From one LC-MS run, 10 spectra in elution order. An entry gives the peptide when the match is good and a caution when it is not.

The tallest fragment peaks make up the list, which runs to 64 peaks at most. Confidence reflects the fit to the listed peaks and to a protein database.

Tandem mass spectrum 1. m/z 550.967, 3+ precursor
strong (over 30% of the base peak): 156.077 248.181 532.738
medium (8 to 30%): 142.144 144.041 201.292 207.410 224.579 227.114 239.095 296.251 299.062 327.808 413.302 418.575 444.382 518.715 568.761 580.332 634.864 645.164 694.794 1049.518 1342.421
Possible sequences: none found

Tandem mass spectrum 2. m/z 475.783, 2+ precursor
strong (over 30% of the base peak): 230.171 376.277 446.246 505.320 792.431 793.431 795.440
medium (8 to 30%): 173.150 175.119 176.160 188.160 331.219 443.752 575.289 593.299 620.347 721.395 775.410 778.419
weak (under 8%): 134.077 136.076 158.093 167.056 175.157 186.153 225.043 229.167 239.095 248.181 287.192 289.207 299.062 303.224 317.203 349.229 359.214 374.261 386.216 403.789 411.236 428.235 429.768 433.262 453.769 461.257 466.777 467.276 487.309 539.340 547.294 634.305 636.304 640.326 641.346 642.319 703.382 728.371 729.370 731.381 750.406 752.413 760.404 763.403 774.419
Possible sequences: no reliable match

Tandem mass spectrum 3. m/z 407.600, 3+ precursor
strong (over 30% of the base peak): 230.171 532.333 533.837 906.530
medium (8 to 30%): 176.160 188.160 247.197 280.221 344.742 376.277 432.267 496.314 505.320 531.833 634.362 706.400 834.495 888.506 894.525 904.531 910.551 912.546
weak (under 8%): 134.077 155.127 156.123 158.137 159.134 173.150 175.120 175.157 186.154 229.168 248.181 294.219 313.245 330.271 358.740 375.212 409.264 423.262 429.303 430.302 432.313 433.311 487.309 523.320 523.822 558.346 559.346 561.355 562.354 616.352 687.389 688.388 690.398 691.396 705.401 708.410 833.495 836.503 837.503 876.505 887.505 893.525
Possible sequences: not identified

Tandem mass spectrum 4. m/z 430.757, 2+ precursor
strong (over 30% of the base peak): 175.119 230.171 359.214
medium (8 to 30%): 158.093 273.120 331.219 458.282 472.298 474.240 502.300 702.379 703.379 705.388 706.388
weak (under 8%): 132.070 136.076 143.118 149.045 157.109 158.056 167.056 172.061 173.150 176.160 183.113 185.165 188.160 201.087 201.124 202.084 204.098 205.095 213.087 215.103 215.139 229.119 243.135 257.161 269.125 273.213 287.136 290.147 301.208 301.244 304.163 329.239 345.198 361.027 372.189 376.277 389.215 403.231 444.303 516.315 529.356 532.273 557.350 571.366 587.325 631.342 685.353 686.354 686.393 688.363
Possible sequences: unknown

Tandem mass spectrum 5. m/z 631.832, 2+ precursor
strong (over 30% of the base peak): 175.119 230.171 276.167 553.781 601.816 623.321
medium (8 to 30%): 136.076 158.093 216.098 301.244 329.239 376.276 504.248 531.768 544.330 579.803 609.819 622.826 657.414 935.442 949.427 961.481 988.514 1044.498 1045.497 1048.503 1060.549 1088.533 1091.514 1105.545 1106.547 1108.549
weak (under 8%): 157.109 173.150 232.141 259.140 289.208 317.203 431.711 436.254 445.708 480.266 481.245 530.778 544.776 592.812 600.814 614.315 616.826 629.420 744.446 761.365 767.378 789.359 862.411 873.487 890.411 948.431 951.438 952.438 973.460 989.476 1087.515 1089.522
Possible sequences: none found
Seems to contain ions of: (tmt)-VTNLSEDTR (2+), giving 175.119 y1; 276.167 y2; 544.330 b3; 657.414 b4; 744.446 b5; 873.487 b6; 935.442 y8; 988.514 b7

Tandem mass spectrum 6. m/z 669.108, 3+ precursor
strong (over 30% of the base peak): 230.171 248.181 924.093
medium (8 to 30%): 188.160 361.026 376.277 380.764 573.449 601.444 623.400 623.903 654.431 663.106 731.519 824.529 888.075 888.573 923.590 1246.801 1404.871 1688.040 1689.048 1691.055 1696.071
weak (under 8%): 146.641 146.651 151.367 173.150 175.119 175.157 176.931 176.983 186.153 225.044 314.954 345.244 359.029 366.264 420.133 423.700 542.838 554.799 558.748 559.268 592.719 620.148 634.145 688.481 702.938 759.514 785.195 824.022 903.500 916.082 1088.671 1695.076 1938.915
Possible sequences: no reliable match

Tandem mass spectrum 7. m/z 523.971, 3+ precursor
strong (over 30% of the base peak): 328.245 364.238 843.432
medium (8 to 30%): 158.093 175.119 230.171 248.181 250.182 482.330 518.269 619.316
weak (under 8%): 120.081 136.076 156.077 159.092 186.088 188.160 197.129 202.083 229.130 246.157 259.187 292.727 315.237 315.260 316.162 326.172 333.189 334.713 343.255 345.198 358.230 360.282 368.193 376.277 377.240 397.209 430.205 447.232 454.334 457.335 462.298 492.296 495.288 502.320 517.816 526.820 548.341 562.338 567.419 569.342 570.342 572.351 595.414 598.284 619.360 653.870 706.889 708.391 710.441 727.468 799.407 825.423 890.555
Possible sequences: not identified

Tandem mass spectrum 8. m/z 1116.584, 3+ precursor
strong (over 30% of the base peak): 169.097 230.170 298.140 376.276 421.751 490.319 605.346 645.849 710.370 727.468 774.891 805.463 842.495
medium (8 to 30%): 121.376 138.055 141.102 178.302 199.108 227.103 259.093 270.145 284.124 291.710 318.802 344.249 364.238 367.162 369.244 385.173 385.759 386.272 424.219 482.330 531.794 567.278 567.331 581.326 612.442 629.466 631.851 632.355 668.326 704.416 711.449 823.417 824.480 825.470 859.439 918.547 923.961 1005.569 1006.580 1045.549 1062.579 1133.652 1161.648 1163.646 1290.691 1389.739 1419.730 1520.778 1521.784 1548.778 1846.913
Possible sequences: no peptide assigned

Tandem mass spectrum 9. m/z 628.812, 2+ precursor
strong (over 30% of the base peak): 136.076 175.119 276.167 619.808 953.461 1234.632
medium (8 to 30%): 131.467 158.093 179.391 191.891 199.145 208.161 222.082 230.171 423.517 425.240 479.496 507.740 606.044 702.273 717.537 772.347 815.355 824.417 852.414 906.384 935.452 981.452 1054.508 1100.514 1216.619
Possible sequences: not identified

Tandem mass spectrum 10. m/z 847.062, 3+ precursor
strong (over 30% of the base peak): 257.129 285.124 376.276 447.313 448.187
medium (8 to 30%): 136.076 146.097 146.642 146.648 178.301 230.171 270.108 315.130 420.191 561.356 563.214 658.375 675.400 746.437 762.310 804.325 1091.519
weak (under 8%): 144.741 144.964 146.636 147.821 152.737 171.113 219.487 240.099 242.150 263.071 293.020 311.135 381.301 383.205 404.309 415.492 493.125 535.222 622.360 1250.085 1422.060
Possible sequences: not identified

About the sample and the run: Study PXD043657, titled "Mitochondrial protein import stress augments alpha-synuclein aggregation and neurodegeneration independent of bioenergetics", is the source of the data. The material is from Mus musculus. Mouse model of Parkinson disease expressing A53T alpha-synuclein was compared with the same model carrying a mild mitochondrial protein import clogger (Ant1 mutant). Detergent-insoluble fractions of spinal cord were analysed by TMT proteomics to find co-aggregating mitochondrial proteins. The sample: material: spinal cord, Triton X-100 insoluble fraction; extract: 0.5% Triton X-100 insoluble fraction. Protease for the digest: trypsin. Instrument | Orbitrap Fusion Lumos.